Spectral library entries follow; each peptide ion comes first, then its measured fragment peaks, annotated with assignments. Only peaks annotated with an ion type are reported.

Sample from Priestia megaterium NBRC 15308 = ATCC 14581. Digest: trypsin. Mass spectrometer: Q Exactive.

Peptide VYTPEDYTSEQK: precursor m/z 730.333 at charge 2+
129.103:10% (y1-18)
130.086:7% (y1-17)
136.076:100% (imm Y)
147.113:7% (y1)
171.113:5% (int(TP-28))
181.097:3% (int(TP-18))
199.107:13% (int(TP))
227.103:5% (int(PE))
235.144:78% (a2)
237.125:3% (int(YT-28))
257.161:7% (y2-18)
258.145:16% (y2-17)
263.138:36% (b2)
265.118:18% (int(YT))
275.171:7% (y2)
342.129:14% (int(PED))
364.187:7% (b3)
386.209:5% (y3-18)
491.241:11% (y4)
548.743:11% (y9^2)
592.297:8% (y5)
755.357:9% (y6)
870.385:14% (y7)
999.425:8% (y8)
1096.475:10% (y9)
ID confidence: firm, 99%